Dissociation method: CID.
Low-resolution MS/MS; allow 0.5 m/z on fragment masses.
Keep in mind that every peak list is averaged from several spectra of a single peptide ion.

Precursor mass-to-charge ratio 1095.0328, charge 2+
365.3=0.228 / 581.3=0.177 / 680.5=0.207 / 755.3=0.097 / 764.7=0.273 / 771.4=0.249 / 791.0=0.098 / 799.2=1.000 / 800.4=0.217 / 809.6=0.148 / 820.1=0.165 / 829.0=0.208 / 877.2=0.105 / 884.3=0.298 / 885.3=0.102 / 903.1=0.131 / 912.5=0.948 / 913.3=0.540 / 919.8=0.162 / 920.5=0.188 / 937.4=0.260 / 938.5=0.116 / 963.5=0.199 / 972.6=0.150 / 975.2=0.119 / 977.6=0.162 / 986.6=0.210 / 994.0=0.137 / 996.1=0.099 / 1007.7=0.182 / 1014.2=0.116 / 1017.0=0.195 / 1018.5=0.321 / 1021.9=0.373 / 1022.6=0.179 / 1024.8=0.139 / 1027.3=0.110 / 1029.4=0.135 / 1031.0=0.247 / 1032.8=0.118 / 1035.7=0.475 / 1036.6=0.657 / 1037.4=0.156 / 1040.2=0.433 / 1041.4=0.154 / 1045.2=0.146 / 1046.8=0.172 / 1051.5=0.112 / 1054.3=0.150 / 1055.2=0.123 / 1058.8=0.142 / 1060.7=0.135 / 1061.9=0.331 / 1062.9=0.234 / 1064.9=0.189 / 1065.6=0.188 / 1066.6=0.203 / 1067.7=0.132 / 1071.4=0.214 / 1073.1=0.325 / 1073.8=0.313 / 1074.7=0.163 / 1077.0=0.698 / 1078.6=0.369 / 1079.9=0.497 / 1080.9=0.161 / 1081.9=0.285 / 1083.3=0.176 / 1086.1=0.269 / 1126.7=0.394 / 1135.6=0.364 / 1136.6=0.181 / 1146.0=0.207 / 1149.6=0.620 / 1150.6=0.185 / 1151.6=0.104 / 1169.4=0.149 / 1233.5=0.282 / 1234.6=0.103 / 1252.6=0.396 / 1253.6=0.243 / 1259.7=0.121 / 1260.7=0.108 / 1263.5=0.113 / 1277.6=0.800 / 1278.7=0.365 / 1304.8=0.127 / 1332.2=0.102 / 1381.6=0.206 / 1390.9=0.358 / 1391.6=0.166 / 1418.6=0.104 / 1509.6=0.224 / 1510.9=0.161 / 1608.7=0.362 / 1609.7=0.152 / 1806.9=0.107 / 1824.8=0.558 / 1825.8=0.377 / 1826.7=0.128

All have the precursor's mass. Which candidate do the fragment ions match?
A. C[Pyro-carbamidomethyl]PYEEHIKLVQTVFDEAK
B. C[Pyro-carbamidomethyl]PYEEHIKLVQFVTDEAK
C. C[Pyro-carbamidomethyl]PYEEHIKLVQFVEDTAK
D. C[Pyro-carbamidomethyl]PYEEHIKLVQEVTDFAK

Candidate D. b and y ion matches: 16 for A, 15 for B, 15 for C and 22 for D.

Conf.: 0.99
Peak assignments:
| m/z | ion |
|---|---|
| 365.3 | y3 |
| 581.3 | y5 |
| 680.5 | y6 |
| 809.6 | y7 |
| 937.4 | y8 |
| 1036.6 | y9 |
| 1149.6 | y10 |
| 1277.6 | y11 |
| 1390.9 | y12 |
| 764.7 | y13^2+ |
| 829.0 | y14^2+ |
| 975.2 | y16^2+ |
| 799.2 | b6 |
| 912.5 | b7 |
| 1040.2 | b8 |
| 1252.6 | b10 |
| 1509.6 | b12 |
| 1608.7 | b13 |
| 1824.8 | b15 |
| 1021.9 | b17^2+ |
| 920.5 | y8-NH3 |
| 1259.7 | y11-H2O |
| 1806.9 | b15-H2O |
| 884.3 | a7 |
| 1086.1 | parent-H2O^2+ |
| 938.5 | y8 iso1 |
| 1037.4 | y9 iso1 |
| 1150.6 | y10 iso1 |
| 1253.6 | b10 iso1 |
| 1260.7 | y11-H2O iso1 |
| 1278.7 | y11 iso1 |
| 1609.7 | b13 iso1 |
| 1825.8 | b15 iso1 |